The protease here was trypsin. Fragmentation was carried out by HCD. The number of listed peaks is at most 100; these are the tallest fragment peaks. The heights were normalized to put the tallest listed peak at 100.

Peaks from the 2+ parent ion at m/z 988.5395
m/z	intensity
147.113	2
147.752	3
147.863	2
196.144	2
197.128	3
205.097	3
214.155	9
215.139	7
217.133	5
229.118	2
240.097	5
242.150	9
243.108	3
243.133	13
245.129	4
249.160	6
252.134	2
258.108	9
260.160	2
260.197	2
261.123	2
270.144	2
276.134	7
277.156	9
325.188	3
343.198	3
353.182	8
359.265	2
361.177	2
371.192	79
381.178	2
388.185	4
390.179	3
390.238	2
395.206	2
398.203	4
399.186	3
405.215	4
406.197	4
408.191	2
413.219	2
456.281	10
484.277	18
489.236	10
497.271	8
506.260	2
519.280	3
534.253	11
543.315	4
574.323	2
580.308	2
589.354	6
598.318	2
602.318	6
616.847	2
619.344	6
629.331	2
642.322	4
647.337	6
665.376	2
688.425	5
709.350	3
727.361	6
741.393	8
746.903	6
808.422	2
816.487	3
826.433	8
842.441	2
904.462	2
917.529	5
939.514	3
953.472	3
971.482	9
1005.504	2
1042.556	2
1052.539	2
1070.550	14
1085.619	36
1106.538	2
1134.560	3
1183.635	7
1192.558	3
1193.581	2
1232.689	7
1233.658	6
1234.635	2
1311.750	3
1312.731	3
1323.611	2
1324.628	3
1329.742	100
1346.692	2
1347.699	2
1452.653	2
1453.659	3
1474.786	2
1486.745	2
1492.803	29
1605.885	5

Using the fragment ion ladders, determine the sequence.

Precursor record: m/z 988.5395 | charge 2+ | neutral mass 1975.064 Da.

y fragments, read from the C-terminus, starting with one water and one proton (19.018):
y1 147.113: +128.095 = K
y2 260.197: +113.084 = L/I
y3 359.265: +99.068 = V
y5 589.354: +230.089 = perhaps E + T, or M + V (order unknown)
y6 688.425: +99.071 = V
y7 816.487: +128.062 = Q
y8 917.529: +101.042 = T
y10 1085.619: +168.090 = perhaps A + P (order unknown)
y11 1232.689: +147.070 = F
y12 1329.742: +97.053 = P
y13 1492.803: +163.061 = Y
y14 1605.885: +113.082 = L/I
MH+ - last y ion: 370.19 = a gap (residues unknown)

Start at 1.007 (a proton) and follow the b series from the N-terminus:
b2 243.133: +242.126 = perhaps E + L/I, or K + N (order unknown)
b3 371.192: +128.059 = Q
b4 484.277: +113.085 = L/I
b5 647.337: +163.060 = Y

These steps get as far as [242.126 Da]QLYPF[168.090 Da]TQV[230.089 Da]VLK, leaving the gaps open. Leu and Ile weigh the same, so both are written L.

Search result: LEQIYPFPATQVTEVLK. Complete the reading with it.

242.126 = LE (calculated 242.127)
168.090 = PA (calculated 168.090)
230.089 = TE (calculated 230.090)
Total: 1975.067 Da calculated, 1975.064 Da from the precursor.

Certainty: secure
Identified fragments: y1 147.113; y2 260.197; y3 359.265; y5 589.354; y6 688.425; y7 816.487; y8 917.529; y10 1085.619; y10 2+ 543.315; y11 1232.689; y11 2+ 616.847; y12 1329.742; y12 2+ 665.376; y13 1492.803; y13 2+ 746.903; y14 1605.885; b2 243.133; b3 371.192; b4 484.277; b5 647.337; y13-H2O 1474.786; b3-H2O 353.182; b5-H2O 629.331; b6-NH3 727.361; b8-NH3 971.482; a2 215.139; a3 343.198; a4 456.281; a5 619.344; int(QI-CO) 214.155; int(PF-CO) 217.133; int(EV) 229.118; int(EQ-H2O) 240.097; int(QI) 242.150; int(PF) 245.129; int(IY-CO) 249.160; int(PAT-H2O) 252.134; int(EQ) 258.108; int(YP) 261.123; int(PAT) 270.144; int(IY) 277.156; int(PATQ) 398.203; int(QIY) 405.215; int(YPF) 408.191; int(PFPA) 413.219; int(PATQV) 497.271; int(EQIY) 534.253; int(PATQVT) 598.318; int(PFPATQ) 642.322